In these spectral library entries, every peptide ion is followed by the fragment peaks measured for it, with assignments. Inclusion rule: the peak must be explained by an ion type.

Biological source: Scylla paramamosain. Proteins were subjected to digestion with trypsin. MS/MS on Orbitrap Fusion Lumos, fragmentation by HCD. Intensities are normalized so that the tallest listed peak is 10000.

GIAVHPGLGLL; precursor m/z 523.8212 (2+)
110.071 7729 <H immonium> | 132.102 3674 <y1> | 143.118 10000 <a2> | 171.113 4509 <b2> | 235.119 1761 <HP internal>
242.150 1398 <b3> | 308.172 2491 <AVH internal> | 325.187 1599 <PGLG internal> | 438.271 1697 <PGLGL internal> | 450.282 2477 <a5>
478.277 4387 <b5> | 569.365 4775 <y6> | 632.351 2012 <b7> | 717.440 1479 <a8> | 745.435 1769 <b8>
802.456 5542 <b9> | 876.530 1577 <y9>
Probability correct: 0.99

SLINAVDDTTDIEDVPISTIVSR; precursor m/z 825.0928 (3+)
158.092 377 <y1-NH3> | 173.129 1451 <a2> | 175.119 799 <y1> | 183.149 1997 <PI-CO internal> | 186.087 457 <NA internal>
201.123 1714 <b2> | 211.144 709 <PI internal> | 217.082 381 <DT internal> | 228.134 523 <IN internal> | 245.125 351 <y2-NH3>
262.151 399 <y2> | 285.156 461 <NAV internal> | 298.176 481 <PIS internal> | 299.171 553 <INA internal> | 314.208 377 <b3>
332.109 372 <DDT internal> | 361.220 466 <y3> | 399.224 609 <PIST internal> | 474.303 392 <y4> | 481.277 366 <b5-H2O>
482.260 465 <b5-NH3> | 499.287 1079 <b5> | 575.351 633 <y5> | 598.356 353 <b6> | 662.383 3342 <y6>
775.467 1287 <y7> | 854.509 664 <y8-H2O> | 855.500 381 <y8-NH3> | 872.520 10000 <y8> | 971.589 1046 <y9>
1086.616 1048 <y10> | 1215.659 688 <y11>
Probability correct: 0.99

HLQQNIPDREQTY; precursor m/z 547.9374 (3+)
110.071 2051 <H immonium> | 136.076 1204 <Y immonium> | 182.081 1153 <y1> | 223.156 1606 <a2> | 251.150 3281 <b2>
283.129 386 <y2> | 361.199 2272 <b3-H2O> | 369.189 502 <PDR internal> | 371.168 441 <QQN internal> | 379.210 1368 <b3>
498.231 579 <PDRE internal> | 507.268 2505 <b4> | 593.316 555 <a5> | 604.283 470 <b5-NH3> | 621.311 3806 <b5>
626.290 586 <PDREQ internal> | 679.304 299 <y5-NH3> | 696.332 1169 <y5> | 727.337 457 <PDREQT internal> | 811.359 500 <y6>
890.401 887 <y7-H2O> | 891.389 604 <y7-NH3> | 908.411 10000 <y7>
Probability correct: 0.99